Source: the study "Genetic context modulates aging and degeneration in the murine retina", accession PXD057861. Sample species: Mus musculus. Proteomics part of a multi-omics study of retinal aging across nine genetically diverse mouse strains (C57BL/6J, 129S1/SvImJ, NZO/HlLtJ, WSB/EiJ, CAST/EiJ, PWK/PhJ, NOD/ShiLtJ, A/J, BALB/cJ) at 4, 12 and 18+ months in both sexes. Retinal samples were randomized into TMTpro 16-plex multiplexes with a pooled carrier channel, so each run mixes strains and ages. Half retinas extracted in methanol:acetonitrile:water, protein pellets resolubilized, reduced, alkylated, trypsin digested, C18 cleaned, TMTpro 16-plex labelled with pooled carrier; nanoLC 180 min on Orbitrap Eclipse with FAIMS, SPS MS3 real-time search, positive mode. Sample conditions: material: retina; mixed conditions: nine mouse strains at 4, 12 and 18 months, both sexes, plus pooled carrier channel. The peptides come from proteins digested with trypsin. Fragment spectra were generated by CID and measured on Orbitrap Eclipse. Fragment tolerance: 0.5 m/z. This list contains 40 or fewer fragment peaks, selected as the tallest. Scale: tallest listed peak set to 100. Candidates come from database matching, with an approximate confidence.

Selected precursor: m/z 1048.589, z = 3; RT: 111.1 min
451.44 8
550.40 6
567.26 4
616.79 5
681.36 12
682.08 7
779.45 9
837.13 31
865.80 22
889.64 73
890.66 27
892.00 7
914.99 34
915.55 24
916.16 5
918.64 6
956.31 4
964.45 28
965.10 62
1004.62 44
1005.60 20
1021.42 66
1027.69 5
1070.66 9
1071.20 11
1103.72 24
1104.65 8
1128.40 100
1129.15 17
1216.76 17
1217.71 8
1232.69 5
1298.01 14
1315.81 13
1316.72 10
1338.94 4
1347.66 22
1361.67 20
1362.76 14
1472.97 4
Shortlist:
* [+304.2071]-YVDHVSQVEPVDGVVLVDPELVK[+304.2071] (confidence 99%)
Modified residues: a TMTpro tag on the N-terminus and a TMTpro tag on K23
Intensity explained: 78%
Protein's organism: Mus musculus
Specificity: one end was not made by the enzyme
Annotation: 1128.40 (b18²⁺); 889.64 (y5); 1021.42 (b16²⁺); 1004.62 (y6); 914.99 (b14²⁺); 837.13 (b12²⁺); 964.45 (b15²⁺); 890.66 (y5 M+1); 1103.72 (y7); 1347.66 (b22²⁺); 865.80 (b13²⁺); 1361.67 (b9); 1216.76 (y8); 1362.76 (b9 M+1); 1298.01 (b21²⁺); 1315.81 (y9); 681.36 (b9²⁺); 1316.72 (y9 M+1); 779.45 (b11²⁺); 451.44 (y1); 1217.71 (y8 M+1); 892.00 (y14²⁺); 550.40 (y2); 918.64 (b5); 1232.69 (b8); 616.79 (b8²⁺); 1338.94 (y22²⁺)